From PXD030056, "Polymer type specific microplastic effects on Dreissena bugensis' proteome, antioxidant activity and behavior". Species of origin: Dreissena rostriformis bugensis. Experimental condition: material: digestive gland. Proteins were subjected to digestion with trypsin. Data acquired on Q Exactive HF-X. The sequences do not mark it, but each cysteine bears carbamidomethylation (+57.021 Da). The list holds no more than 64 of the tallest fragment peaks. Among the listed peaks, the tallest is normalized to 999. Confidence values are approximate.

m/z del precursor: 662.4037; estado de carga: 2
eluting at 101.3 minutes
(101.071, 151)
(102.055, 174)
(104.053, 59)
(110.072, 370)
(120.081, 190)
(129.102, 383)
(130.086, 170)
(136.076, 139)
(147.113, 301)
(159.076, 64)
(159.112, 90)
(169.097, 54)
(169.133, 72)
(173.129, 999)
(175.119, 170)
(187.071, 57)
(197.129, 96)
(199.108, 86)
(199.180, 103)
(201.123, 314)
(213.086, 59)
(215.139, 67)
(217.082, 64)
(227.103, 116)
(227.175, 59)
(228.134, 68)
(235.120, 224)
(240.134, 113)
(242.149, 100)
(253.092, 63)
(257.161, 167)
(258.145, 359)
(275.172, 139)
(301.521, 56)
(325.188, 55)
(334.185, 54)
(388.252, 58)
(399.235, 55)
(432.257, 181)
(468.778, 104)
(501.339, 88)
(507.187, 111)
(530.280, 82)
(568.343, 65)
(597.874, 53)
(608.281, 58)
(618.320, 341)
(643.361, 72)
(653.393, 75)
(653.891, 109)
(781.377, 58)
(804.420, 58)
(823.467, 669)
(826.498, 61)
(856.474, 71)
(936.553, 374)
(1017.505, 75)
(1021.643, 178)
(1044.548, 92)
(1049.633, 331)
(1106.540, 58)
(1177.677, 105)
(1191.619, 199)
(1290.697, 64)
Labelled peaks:
147.113  y1 +K
275.172  y2 +Q
388.252  y3 +L
501.339  y4 +L
826.498  y7 +PID
597.874  y10++ +LRV
399.235  b3 +ELR
823.467  b7
936.553  b8 +L
468.778  b8++
1049.633  b9 +L
1177.677  b10 +Q
129.102  y1-H2O
130.086  y1-NH3
257.161  y2-H2O
258.145  y2-NH3
102.055  a1
215.139  a2
1021.643  a9
653.393  parent-H2O++
653.891  parent-NH3++
101.071  immonium Q
Possible identities:
1. ELRVPIDLLQK | 99%
PTMs: none; Molecular formula: C60H106N16O17; Calculated monoisotopic mass: 1322.7922 Da; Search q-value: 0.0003; Neutral mass: 1322.793 Da